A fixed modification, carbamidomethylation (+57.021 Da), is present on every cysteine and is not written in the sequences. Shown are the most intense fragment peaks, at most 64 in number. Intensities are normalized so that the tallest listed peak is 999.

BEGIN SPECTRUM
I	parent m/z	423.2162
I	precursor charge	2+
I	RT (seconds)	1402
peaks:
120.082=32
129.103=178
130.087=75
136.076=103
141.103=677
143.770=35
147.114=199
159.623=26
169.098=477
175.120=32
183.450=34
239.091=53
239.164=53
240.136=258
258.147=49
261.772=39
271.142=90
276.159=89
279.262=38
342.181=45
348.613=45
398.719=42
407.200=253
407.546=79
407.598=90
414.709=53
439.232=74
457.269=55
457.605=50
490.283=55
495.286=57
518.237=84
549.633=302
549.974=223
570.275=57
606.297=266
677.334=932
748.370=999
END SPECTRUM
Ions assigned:
ion	m/z
y1 +K	147.11
y2 +E	276.16
y3 +M	407.20
y5 +AQ	606.30
y6 +A	677.33
y7 +A	748.37
b2 +PA	169.10
b3 +A	240.14
b5 +AQ	439.23
b6 +M	570.28
y1-H2O	129.10
y1-NH3	130.09
y2-H2O	258.15
y4-NH3	518.24
a2	141.10
int AAQ	271.14
int AAAQ	342.18
Peptide candidates:
1. PAAAQMEK [0.99]
Mods: none | Elemental formula: C35H60N10O12S | Monoisotopic mass: 844.4113 Da | Mass error: +7.7 ppm | Cleavages seen: 6 of 7 | Protein: Breast cancer anti-estrogen resistance protein 3 (BCAR3, O75815) | Location: 489-496 | Species: Homo sapiens | Order not shown by the fragments: A4-Q5

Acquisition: Organism of origin: Homo sapiens. Fragmentation technique: HCD.